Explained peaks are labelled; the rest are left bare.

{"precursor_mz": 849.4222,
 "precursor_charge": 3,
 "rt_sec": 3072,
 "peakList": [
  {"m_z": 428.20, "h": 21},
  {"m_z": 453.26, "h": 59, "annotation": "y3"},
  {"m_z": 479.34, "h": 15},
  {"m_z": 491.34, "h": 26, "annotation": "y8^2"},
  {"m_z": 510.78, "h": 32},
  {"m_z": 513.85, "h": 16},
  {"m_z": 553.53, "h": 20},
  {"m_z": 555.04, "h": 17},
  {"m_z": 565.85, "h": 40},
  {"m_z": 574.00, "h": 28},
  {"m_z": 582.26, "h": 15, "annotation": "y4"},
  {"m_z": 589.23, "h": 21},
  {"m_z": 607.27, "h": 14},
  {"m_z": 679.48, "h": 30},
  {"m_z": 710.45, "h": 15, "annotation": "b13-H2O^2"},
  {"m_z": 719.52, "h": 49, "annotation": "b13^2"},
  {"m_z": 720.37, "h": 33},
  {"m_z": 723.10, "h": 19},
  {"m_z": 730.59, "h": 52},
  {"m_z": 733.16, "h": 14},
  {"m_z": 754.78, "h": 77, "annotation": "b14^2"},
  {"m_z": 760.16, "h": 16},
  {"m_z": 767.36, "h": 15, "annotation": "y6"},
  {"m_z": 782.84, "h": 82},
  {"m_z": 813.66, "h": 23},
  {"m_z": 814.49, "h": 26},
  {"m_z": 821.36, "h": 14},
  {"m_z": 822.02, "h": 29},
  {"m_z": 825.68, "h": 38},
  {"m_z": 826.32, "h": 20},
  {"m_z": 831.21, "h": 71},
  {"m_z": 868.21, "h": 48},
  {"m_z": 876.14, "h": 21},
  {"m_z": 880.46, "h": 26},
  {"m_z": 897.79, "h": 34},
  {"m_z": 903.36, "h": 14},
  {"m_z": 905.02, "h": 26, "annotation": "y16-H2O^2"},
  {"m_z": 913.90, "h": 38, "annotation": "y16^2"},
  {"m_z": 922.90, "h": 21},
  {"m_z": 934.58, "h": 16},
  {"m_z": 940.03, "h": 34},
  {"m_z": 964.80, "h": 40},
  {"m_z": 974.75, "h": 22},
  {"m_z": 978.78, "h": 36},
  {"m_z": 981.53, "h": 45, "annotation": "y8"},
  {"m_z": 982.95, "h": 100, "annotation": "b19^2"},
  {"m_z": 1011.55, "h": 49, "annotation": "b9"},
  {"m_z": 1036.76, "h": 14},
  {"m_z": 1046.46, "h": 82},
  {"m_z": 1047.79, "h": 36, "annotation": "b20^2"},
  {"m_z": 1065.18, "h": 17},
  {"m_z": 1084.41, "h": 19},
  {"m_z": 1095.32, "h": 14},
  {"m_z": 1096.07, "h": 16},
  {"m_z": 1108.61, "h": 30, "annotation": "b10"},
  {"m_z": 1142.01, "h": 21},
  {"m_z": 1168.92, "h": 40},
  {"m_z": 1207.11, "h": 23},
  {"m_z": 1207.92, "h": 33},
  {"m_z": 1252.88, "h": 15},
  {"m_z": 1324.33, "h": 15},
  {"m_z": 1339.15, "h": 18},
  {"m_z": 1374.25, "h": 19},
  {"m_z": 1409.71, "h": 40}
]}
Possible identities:
  AGLFLAM[Oxidation]QYPSEIAGITNAEFMR - 90%
Modifications: oxidation on M7 | Formula: C114H176N28O34S2 | Source protein: Iron-regulated ABC transporter ATPase subunit SufC (C8U37_1126, A0A2T5IIU6) | Residues: 80-102 | Precursor neutral mass: 2545.245 Da

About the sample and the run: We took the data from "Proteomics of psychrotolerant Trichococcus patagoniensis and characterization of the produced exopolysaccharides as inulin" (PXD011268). Species sampled: Trichococcus patagoniensis. Proteolysis: trypsin. Spectra were recorded on LTQ Orbitrap using CID fragmentation. Expect fragment mass errors of up to 0.5 m/z.